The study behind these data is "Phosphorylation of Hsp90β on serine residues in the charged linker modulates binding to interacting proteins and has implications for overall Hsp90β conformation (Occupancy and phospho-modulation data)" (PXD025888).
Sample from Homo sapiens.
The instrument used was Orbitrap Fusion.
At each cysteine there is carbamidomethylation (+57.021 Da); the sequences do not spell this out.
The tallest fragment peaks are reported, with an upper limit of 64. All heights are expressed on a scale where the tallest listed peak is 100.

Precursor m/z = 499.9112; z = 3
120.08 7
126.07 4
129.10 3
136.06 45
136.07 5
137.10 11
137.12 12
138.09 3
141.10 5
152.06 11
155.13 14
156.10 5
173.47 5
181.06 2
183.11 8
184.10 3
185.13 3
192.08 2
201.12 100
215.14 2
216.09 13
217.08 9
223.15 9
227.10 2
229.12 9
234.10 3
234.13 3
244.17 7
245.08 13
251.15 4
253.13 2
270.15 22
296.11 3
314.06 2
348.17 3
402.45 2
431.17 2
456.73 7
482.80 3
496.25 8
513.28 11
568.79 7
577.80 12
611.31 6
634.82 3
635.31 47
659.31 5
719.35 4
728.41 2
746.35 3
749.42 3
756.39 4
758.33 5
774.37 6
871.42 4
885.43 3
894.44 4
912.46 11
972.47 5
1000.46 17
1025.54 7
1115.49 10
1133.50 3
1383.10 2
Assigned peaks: a2 201.12, y10(2+) 635.31, y2 270.15, y1 155.13, int DE 245.08, y9(2+) 577.80, y1-H2O 137.12, y8(2+) 513.28, y7 912.46, b2 229.12, int DE-CO 217.08, y4 496.25, y7(2+) 456.73, y8 1025.54, y9-H2O(2+) 568.79, imm. Y 136.07, y5 659.31, y7-H2O 894.44, y2-NH3 253.13, int PE 227.10
Possible sequences:
1. DLDELSR[+10.0083]YPEDK[+8.0142] | 99%
Mods: a heavy SILAC label on R7 and a heavy SILAC label on K12 | Error: +0.3 ppm | Explained intensity: 55% | Backbone bonds with an ion: 8 of 11 | Organism: Homo sapiens | Measured neutral mass: 1496.712 Da